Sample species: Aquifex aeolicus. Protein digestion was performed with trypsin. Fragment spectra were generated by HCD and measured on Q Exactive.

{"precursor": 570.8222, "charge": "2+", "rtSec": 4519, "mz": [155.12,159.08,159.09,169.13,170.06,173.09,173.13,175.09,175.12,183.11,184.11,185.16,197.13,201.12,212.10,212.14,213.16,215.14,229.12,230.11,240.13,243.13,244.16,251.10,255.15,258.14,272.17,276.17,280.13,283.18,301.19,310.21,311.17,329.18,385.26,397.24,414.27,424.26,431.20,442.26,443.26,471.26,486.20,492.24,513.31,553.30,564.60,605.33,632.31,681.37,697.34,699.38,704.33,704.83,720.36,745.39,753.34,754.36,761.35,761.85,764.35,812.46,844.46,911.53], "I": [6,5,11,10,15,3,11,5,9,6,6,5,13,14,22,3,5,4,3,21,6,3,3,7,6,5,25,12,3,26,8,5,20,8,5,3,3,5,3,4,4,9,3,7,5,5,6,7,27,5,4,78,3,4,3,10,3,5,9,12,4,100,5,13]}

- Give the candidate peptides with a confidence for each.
  AGTVLEGQIPR
Match confidence: high

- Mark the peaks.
  812.46 is y7 | 699.38 is y6 | 272.17 is y2 | 212.10 is b3-H2O | 230.11 is b3 | 311.17 is b4-H2O | 201.12 is internal TV | 911.53 is y8 | 173.13 is internal TV-CO | 175.12 is y1 | 301.19 is a4 | 329.18 is b4 | 255.15 is y2-NH3 | 240.13 is internal GTV-H2O | 183.11 is internal TV-H2O | 185.16 is internal VL-CO | 385.26 is y3 | 681.37 is y6-H2O | 553.30 is b6-H2O | 213.16 is internal VL | 424.26 is b5-H2O | 258.14 is internal GTV | 513.31 is y4 | 159.08 is internal GT | 442.26 is b5 | 215.14 is internal LE-CO | 243.13 is internal LE | 414.27 is a5

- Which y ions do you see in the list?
  y1, y2, y3, y4, y6, y7 and y8.